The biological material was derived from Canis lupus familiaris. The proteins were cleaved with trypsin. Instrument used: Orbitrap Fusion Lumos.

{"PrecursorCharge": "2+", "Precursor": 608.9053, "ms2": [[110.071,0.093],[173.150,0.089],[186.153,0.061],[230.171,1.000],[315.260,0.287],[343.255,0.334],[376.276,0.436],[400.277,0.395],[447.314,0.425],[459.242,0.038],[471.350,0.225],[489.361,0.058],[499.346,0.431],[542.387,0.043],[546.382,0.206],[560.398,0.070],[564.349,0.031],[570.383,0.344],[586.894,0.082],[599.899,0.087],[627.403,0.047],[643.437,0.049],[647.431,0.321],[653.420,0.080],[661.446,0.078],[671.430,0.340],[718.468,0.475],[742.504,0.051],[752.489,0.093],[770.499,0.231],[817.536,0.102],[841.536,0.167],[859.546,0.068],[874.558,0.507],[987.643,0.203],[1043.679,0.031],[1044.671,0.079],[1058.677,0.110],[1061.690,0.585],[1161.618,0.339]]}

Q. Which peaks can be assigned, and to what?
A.
ion	m/z
whole tag	230.171
a1	315.260
b1	343.255
y1	376.276
b2	400.277
y2	447.314
a3	471.350
b3	499.346
a4	542.387
y3	546.382
b4	570.383
p-H2O(2+)	599.899
a5	643.437
y4	647.431
b5-H2O	653.420
b5	671.430
y5	718.468
a6	742.504
b6-H2O	752.489
b6	770.499
y6	817.536
b7	841.536
y7	874.558

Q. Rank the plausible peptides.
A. [TMT6plex]-LGVATVAK[TMT6plex]
Assignment confidence: confident